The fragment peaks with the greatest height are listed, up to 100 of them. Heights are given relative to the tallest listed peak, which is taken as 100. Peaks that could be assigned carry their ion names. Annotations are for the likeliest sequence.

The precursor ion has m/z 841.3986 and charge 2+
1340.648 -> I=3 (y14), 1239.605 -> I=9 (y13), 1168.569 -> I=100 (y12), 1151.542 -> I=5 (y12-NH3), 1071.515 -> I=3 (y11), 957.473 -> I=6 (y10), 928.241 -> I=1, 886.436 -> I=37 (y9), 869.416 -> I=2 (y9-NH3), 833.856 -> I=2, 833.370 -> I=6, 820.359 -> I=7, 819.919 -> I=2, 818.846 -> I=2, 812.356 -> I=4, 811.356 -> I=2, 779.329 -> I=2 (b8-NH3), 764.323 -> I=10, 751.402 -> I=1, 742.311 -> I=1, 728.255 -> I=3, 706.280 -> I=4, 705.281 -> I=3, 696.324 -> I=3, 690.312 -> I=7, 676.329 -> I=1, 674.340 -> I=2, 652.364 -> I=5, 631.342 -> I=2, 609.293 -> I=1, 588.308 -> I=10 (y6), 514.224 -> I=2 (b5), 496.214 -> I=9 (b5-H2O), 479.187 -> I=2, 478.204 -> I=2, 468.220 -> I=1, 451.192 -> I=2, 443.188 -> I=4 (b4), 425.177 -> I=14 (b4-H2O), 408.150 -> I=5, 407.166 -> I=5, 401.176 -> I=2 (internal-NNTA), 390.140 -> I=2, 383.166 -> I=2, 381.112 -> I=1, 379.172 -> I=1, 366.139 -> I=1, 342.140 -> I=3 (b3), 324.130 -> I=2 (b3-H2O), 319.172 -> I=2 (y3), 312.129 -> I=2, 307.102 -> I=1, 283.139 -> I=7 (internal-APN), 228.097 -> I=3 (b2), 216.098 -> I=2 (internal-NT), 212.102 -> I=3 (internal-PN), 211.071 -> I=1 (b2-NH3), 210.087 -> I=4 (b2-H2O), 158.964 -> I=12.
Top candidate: [Acetyl]-ANNTAPNAPSNPATGSR [0.80] / something unlisted [0.20]

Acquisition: Derived from Candidatus Nitrosocaldus cavascurensis. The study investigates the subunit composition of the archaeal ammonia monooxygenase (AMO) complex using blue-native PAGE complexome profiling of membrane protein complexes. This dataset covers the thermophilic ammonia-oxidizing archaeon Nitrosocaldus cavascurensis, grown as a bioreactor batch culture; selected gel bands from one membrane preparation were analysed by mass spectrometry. Conditions of this sample: material: cell membrane fraction; medium: freshwater medium with 1 mM ammonium chloride and 1 mM pyruvate; setting: bioreactor batch culture at 68 °C, pH 7.0; extract: n-dodecyl-beta-D-maltoside solubilized membrane proteins, blue-native PAGE gel bands. The proteins were cleaved with trypsin. Data acquired on Q Exactive HF. Charge deconvolution was applied to those fragments whose charge was readable.